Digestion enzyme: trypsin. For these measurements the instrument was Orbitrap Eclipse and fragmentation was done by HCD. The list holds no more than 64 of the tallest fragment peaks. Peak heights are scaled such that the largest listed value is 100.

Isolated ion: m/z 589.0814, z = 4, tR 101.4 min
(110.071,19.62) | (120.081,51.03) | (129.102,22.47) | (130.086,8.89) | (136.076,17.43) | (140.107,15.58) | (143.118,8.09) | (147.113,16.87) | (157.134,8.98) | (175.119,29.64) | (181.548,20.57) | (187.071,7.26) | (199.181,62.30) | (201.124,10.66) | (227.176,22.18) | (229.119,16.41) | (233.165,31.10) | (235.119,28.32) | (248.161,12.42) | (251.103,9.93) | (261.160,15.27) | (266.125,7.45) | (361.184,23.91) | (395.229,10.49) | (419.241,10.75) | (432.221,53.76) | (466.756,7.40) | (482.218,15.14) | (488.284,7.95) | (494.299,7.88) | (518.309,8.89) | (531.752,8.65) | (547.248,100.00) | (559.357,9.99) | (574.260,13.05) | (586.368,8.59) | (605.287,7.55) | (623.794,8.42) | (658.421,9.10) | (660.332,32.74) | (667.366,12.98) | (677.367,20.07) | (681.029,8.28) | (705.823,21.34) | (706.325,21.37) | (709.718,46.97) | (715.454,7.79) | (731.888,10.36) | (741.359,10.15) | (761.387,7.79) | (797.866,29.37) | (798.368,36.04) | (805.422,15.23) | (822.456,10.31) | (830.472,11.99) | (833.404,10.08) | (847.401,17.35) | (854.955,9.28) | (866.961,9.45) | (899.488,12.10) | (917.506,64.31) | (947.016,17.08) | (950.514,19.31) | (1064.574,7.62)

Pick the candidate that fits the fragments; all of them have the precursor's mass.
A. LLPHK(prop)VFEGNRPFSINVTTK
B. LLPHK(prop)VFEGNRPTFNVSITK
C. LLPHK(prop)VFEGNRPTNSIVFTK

Option C. Totals of matched b and y ions: 10 for A, 10 for B and 12 for C.

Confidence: good
Fragment annotation:
immonium H 110.071
immonium F 120.081
y1-H2O+ 129.102
y1-NH3+ 130.086
y1+ 147.113
a2+ 199.181
b2+ 227.176
y2+ 248.161
y3+ 395.229
internal PHK(prop) 419.241
y4+ 494.299
internal PHK(prop)V 518.309
y12++ 667.366
y17+++ 677.367
y18+++ 709.718
y13++ 731.888
y14++ 805.422
y15++ 854.955
y16++ 947.016